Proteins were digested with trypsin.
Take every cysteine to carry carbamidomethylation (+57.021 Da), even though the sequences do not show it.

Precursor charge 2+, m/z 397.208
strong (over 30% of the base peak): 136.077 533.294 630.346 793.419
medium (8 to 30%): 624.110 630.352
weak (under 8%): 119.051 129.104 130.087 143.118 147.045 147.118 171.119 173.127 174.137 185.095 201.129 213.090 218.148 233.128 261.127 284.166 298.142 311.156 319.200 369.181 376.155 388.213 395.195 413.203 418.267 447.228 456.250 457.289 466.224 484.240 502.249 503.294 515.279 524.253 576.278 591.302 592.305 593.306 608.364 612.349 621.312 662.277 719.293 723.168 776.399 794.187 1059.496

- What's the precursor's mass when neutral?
  Evaluating 2 × (m/z − 1.00728) gives 792.401 Da.

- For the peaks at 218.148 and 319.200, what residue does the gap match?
  The gap equals 101.052 and corresponds to threonine (T), which has a residue mass of 101.048.

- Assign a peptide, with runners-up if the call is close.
  YPDVTAK
Chance of being right: 99%
Could also be: none found

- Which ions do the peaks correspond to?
  129.104: y1-H2O | 130.087: y1-NH3 | 136.077: Imm-Y | 213.090: PD internal | 218.148: y2 | 233.128: a2 | 261.127: b2 | 319.200: y3 | 376.155: b3 | 388.213: precursor-H2O++ | 413.203: PDVT internal | 418.267: y4 | 484.240: PDVTA internal | 515.279: y5-H2O | 533.294: y5 | 576.278: b5 | 612.349: y6-H2O | 630.346: y6 | 793.419: precursor

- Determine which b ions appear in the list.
  b2, b3 and b5.

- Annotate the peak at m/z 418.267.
  What appears at m/z 418.267 is y4, namely the last 4 residues (VTAK), charge 1+.